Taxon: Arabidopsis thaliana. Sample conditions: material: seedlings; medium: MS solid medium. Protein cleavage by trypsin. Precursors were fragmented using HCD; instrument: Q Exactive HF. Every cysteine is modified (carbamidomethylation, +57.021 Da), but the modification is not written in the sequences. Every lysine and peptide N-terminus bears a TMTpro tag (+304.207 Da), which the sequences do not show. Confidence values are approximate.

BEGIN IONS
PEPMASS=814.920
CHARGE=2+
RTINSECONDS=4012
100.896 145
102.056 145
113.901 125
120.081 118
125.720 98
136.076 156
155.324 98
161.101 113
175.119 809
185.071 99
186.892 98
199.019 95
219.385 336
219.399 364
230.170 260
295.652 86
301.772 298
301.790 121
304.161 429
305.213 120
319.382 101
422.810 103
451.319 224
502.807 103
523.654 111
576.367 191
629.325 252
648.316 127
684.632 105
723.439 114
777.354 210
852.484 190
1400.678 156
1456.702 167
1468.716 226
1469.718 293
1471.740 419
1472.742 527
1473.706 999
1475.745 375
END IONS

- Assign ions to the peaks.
    175.12 y(1) +R
  304.16 y(2) +E
  648.32 y(5) +NMV
  777.35 y(6) +E
  576.37 b(3) +GLT
  723.44 b(4) +F
  852.48 b(5) +E
  102.06 immonium E
  120.08 immonium F
  305.21 whole tag

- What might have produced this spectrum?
  #1 GLTFEENMVER	99%

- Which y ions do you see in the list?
  y1, y2, y5 and y6.

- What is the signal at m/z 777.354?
  The signal at m/z 777.354 is annotated y(6): the last 6 residues (ENMVER), charge 1+.

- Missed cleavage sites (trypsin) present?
  None were missed.

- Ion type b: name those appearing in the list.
  b3, b4 and b5.